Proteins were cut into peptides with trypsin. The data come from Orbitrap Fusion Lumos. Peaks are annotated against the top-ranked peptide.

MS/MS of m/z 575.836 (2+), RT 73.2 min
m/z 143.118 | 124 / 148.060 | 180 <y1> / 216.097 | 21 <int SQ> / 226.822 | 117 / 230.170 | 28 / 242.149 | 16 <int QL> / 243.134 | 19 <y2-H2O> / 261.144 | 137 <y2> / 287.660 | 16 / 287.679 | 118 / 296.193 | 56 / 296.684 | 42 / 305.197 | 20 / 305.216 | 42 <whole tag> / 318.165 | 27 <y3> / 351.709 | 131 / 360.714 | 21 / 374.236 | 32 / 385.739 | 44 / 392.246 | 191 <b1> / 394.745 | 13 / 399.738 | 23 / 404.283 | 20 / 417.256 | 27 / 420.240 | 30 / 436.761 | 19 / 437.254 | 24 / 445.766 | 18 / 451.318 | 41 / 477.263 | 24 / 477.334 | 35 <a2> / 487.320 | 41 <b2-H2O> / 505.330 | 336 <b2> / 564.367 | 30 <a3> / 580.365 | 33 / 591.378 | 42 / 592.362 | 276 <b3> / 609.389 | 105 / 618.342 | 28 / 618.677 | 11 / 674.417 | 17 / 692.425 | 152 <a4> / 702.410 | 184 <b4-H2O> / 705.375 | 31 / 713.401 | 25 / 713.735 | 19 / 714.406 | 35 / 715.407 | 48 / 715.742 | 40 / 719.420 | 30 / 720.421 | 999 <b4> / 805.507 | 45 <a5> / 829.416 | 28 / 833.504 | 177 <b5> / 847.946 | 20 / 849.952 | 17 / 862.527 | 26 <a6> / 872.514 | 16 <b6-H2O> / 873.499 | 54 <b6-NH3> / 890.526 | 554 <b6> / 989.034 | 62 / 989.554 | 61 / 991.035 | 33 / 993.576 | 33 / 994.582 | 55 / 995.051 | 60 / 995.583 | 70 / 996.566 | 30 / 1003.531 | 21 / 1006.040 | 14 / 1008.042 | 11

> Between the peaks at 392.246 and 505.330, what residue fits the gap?
A difference of 113.084 is observed; it matches leucine or isoleucine (L/I), residue mass 113.084.

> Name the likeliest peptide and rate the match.
(tmtpro)-SLSQLGLE
Estimated probability: 99%

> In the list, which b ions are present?
b1, b2, b3, b4, b5 and b6.

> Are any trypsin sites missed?
The peptide contains none.

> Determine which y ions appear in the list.
y1, y2 and y3.

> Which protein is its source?
2-nitropropane dioxygenase (Bd2156, Q6ML62), residues 325 to 332.